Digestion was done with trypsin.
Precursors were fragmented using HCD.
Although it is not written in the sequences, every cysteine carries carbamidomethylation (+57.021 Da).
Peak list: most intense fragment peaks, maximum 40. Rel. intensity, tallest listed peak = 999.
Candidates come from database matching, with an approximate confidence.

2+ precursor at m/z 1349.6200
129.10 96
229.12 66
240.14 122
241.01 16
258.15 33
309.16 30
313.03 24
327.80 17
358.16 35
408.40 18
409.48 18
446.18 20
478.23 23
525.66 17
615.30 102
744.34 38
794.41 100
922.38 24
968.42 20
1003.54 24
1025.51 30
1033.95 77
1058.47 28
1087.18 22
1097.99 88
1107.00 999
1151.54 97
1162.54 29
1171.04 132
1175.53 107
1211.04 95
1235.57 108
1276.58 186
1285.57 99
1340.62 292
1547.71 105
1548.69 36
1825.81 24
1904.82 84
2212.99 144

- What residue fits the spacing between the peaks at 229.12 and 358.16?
  The gap is 129.04, which matches glutamate (E), residue mass 129.04.

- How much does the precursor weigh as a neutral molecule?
  Mass (neutral) 2697.225 Da, computed as (m/z − 1.00728) × 2.

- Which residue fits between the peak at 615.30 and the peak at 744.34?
  The distance between the peaks is 129.04, which fits the residue mass of glutamate (E), 129.04.

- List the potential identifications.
  VEEKPPNPMEGMTEEQKEHEAMK (confidence 99%)

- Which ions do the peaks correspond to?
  {"478.23": "y4", "615.30": "y5", "744.34": "y6", "1547.71": "y13", "1904.82": "y16", "1058.47": "y18^2", "2212.99": "y19", "1107.00": "y19^2", "1171.04": "y20^2", "1235.57": "y21^2", "229.12": "b2", "358.16": "b3", "794.41": "b7", "1151.54": "b10", "1175.53": "b20^2", "1211.04": "b21^2", "1276.58": "b22^2", "129.10": "y1-H2O", "1097.99": "y19-H2O^2", "1162.54": "y20-NH3^2", "1033.95": "b18-NH3^2", "1340.62": "precursor-H2O^2", "240.14": "EK-H2O internal", "258.15": "EK internal", "309.16": "PPN internal"}

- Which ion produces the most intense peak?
  m/z 1107.00, ion y19^2, the last 19 residues (PPNPMEGMTEEQKEHEAMK), charge 2+.

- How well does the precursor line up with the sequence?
  The m/z should be 1349.6115 in theory, so the error is +6.3 ppm.

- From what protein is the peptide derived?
  Chaperone Ric-8A (RIC8A, Q9NPQ8), residues 460 to 482.

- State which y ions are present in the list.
  y4, y5, y6, y13, y16, y18, y19, y20 and y21.